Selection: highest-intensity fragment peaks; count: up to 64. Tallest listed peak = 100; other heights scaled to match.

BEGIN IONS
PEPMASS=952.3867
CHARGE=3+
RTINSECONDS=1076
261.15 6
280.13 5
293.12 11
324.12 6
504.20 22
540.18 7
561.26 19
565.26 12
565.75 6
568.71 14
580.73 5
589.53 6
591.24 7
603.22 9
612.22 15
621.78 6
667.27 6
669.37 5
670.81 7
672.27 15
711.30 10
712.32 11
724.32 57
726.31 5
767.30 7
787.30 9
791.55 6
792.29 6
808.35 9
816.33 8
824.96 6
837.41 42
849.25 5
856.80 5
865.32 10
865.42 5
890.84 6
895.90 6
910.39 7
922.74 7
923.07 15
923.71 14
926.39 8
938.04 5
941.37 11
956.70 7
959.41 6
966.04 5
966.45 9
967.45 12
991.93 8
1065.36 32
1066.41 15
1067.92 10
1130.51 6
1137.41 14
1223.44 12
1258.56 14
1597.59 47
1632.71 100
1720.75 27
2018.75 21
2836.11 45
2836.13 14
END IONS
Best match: VFM(+15.99)DYDMM(+15.99)ASPNYEYEIYDANNK
Match confidence: 70%
Lower-ranked matches: VFM(+15.99)DYDM(+15.99)MASPNYEYEIYDANNK (25%)
Protein: Aminopeptidase Y (APE3, P37302); Position in protein: 382-404; Organism: Saccharomyces cerevisiae
Assigned peaks, taking the likeliest candidate: y13 (1632.71), y6 (724.32), b13 (1597.59), y7 (837.41), b8 (1065.36), internal-PNYE (504.20), b16 (2018.75), y5 (561.26), b5 (672.27), y10 (1258.56), y9++ (565.26), b10 (1223.44), y11++ (711.30), b6 (787.30), y13-NH3++ (808.35), y8 (966.45), internal-PNYEY (667.27), y15++ (895.90)

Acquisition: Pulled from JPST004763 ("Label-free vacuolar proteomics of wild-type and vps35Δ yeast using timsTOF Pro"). Organism of origin: Saccharomyces cerevisiae. Experimental condition: strain: BY4741; material: isolated vacuoles; genotype: vps35 deletion; time: stationary phase. Proteins were digested with trypsin. MS used: timsTOF Pro.